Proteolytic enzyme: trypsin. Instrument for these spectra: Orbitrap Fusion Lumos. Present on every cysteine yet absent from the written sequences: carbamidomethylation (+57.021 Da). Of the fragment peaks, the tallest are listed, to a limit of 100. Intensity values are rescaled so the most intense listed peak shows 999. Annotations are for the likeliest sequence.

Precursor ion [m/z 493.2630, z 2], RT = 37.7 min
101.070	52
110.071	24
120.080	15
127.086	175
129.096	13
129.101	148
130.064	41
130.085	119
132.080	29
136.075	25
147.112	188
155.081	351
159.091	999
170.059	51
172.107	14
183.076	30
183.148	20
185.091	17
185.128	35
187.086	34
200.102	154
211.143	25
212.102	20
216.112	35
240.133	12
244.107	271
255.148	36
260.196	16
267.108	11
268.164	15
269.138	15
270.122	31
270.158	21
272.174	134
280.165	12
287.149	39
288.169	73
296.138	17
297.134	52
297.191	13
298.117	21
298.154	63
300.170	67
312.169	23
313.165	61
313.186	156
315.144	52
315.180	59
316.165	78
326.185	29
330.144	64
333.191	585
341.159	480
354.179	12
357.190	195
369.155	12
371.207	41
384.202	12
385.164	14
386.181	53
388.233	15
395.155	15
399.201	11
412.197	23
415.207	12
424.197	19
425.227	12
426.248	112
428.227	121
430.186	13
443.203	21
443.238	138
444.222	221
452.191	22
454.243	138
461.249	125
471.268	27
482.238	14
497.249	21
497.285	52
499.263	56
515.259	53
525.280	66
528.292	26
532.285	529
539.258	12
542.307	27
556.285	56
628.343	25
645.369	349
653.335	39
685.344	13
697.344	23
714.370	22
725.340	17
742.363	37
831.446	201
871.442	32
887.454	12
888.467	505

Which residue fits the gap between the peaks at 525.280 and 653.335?
The residue matching the gap of 128.055 is glutamine (Q), residue mass 128.059.

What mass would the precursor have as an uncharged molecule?
Neutral mass: 984.511 Da; formula: (m/z − 1.00728) × 2.

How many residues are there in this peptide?
It contains 8 residues.

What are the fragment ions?
147.11 is y1, 333.19 is y2, 461.25 is y3, 532.29 is y4, 645.37 is y5, 831.45 is y6, 888.47 is y7, 155.08 is b2, 341.16 is b3, 454.24 is b4, 525.28 is b5, 653.34 is b6, 129.10 is y1-H2O, 130.09 is y1-NH3, 315.18 is y2-H2O, 316.17 is y2-NH3, 443.24 is y3-H2O, 444.22 is y3-NH3, 515.26 is y4-NH3, 628.34 is y5-NH3, 871.44 is y7-NH3, 127.09 is a2, 313.17 is a3, 426.25 is a4, 497.29 is a5, 172.11 is int AQ-CO, 185.13 is int IA, 200.10 is int AQ, 216.11 is int GW-CO, 244.11 is int GW, 272.17 is int WI-CO, 287.15 is int QW-CO, 300.17 is int WI, 313.19 is int IAQ, 315.14 is int QW, 357.19 is int GWI, 371.21 is int WIA, 386.18 is int AQW, 428.23 is int GWIA, 499.26 is int WIAQ, 101.07 is Imm-Q, 159.09 is Imm-W

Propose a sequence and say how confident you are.
PGWIAQWK
Assignment confidence: 0.99